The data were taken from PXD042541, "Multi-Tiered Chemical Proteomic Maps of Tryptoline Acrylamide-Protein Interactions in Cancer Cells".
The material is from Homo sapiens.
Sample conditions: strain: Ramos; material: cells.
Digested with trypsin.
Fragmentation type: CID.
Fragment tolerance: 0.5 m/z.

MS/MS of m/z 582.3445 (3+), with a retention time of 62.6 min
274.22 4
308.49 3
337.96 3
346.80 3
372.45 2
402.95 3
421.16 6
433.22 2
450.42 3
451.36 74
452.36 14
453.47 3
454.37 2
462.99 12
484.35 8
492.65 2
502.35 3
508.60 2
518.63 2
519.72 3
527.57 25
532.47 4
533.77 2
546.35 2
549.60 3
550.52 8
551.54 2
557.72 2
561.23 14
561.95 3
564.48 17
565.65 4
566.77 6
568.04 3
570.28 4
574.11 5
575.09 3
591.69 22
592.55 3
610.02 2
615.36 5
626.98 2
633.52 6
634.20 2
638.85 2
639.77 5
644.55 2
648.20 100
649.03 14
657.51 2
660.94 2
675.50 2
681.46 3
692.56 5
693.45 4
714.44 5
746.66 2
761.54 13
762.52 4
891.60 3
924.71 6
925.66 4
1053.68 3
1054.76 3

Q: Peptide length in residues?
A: Length: 9 residues.

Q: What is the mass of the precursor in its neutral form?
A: Taking the proton mass 1.00728 off the m/z and then multiplying by 3 gives 1744.012 Da.

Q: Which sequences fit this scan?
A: [TMTpro]-NLTQYEQLK[TMTpro]
Match confidence: high

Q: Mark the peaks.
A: y1+ (451.36), y2+ (564.48), y3+ (692.56), b2+ (532.47), b3+ (633.52), b4+ (761.54), b5+ (924.71), b5++ (462.99), b6+ (1053.68), b6++ (527.57), b7++ (591.69), b8++ (648.20), y3-NH3+ (675.50), y1+ isotope (452.36), y2+ isotope (565.65), b4+ isotope (762.52), b5+ isotope (925.66), b6+ isotope (1054.76)

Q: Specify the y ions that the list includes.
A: y1, y2 and y3.

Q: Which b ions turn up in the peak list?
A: b2, b3, b4, b5, b6, b7 and b8.